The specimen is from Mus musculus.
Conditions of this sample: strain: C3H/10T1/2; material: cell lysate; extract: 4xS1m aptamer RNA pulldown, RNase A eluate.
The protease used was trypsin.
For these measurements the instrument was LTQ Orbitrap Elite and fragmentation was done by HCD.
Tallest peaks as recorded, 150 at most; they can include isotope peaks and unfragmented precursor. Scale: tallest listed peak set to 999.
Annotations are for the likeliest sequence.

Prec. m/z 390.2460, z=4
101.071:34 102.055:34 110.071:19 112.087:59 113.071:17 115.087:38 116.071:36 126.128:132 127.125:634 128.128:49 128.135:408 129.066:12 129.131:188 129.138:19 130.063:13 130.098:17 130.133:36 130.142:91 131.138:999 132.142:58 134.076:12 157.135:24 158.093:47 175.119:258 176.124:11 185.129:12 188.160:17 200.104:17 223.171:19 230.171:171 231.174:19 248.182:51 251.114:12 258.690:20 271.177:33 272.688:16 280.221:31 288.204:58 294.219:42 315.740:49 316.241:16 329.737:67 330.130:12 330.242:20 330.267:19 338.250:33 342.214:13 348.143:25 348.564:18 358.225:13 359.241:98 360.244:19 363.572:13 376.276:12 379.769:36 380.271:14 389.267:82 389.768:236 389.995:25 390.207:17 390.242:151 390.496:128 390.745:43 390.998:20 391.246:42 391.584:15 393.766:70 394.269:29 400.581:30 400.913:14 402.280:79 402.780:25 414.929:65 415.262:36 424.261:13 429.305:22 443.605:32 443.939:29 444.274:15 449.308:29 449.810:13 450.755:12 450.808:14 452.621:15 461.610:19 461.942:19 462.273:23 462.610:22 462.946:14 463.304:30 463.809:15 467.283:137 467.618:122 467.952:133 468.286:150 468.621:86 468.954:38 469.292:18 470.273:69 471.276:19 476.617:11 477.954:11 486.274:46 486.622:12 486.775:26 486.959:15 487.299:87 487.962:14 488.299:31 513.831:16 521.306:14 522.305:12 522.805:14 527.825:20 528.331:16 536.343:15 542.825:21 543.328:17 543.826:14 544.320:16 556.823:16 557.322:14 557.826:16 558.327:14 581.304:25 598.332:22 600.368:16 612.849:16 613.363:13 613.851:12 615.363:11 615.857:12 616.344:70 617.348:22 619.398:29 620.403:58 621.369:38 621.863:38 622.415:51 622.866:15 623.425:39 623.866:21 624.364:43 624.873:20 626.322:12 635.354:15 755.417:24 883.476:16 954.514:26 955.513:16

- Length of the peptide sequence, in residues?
  Peptide length = 9 residues.

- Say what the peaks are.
  175.119: y1 +R, 288.204: y2 +I, 359.241: y3 +A, 487.299: y4 +Q, 616.344: y5 +E, 450.755: y7^2 +QR, 486.274: y8^2 +A, 294.219: b1^2 +[TMT6plex]-K[TMT6plex], 329.737: b2^2 +A, 393.766: b3^2 +Q, 536.343: b5^2 +RE, 600.368: b6^2 +Q, 400.581: b6^3, 424.261: b7^3 +A, 158.093: y1-NH3, 271.177: y2-NH3, 342.214: y3-NH3, 469.292: y4-H2O, 470.273: y4-NH3, 598.332: y5-H2O, 755.417: y6-NH3, 883.476: y7-NH3, 954.514: y8-NH3, 463.304: b4-NH3^2, 527.825: b5-NH3^2, 101.071: Q immonium, 102.055: E immonium, 112.087: R-NH3 immonium, 230.171: tag ion, 126.128: reporter ion, 127.125: reporter ion, 128.128: reporter ion, 128.135: reporter ion, 129.131: reporter ion, 129.138: reporter ion, 130.133: reporter ion, 130.142: reporter ion, 131.138: reporter ion, 132.142: reporter ion isotope, 176.124: y1 isotope, 231.174: tag ion isotope, 330.242: b2^2 isotope, 360.244: y3 isotope, 394.269: b3^2 isotope, 400.913: b6^3 isotope, 463.809: b4-NH3^2 isotope, 471.276: y4-NH3 isotope, 486.775: y8^2 isotope, 488.299: y4 isotope, 528.331: b5-NH3^2 isotope, 617.348: y5 isotope, 955.513: y8-NH3 isotope

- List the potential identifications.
  [TMT6plex]-K[TMT6plex]AQREQAIR 0.99

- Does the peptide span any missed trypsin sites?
  Total missed: 2 (after K1 and R4).